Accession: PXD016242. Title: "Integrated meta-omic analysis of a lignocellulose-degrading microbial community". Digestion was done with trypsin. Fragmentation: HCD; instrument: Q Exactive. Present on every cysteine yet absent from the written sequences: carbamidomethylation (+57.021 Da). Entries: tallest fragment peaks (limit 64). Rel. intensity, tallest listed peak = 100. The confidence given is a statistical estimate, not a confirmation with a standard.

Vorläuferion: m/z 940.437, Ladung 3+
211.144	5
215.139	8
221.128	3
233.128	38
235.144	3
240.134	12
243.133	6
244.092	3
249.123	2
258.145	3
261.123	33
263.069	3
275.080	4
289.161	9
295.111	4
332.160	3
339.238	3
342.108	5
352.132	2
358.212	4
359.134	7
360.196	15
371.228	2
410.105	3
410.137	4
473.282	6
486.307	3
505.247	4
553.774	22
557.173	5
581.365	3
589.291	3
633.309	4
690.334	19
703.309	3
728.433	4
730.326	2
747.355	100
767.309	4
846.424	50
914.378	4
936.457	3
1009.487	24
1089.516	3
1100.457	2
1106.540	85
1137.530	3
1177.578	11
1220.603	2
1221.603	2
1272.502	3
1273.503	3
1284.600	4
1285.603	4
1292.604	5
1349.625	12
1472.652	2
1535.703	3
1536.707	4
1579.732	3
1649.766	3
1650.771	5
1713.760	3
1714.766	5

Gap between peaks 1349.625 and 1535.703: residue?
That is a gap of 186.078, so it matches tryptophan (W) (residue mass 186.079).

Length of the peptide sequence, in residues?
25 amino acid residues.

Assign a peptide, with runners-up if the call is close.
LEKPLFM[Oxidation]M[Oxidation]DFWGDAPYVGGCIAGGR
Estimated confidence: 99%

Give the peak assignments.
y3 289.161, y4 360.196, y5 473.282, y6 633.309, y7 690.334, y8 747.355, y9 846.424, y10 1009.487, y10 2+ 505.247, y11 1106.540, y11 2+ 553.774, y12 1177.578, y12 2+ 589.291, y13 1292.604, y14 1349.625, y15 1535.703, b2 243.133, b3 371.228, b5 581.365, b6 728.433, b9 1137.530, b10 1284.600, b14 1713.760, y8-NH3 730.326, y11-NH3 1089.516, b10-CH4SO 1220.603, b14-CH4SO 1649.766, a2 215.139, internal PL 211.144, internal PY-CO 233.128, internal EK-H2O 240.134, internal GDA 244.092, internal EK 258.145, internal PY 261.123, internal M[Oxidation]D 263.069, internal GGC 275.080, internal FM[Oxidation] 295.111, internal APY 332.160, internal KPL 339.238, internal PLF 358.212, internal WGD 359.134, internal M[Oxidation]M[Oxidation]D 410.105, internal M[Oxidation]DF 410.137, internal KPLF 486.307, internal FM[Oxidation]M[Oxidation]D 557.173, internal PLFM[Oxidation]M[Oxidation]D 767.309, b10-CH4SO M+1 1221.603, b10 M+1 1285.603, y15 M+1 1536.707, b14-CH4SO M+1 1650.771, b14 M+1 1714.766

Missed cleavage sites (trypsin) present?
It has none.

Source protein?
Fe-S oxidoreductase (COPRO5265_1239, B5Y9U8, Coprothermobacter proteolyticus), residues 309 to 333.

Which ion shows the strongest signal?
Assignment for m/z 747.355: y8, i.e. the last 8 residues (GGCIAGGR), charge 1+.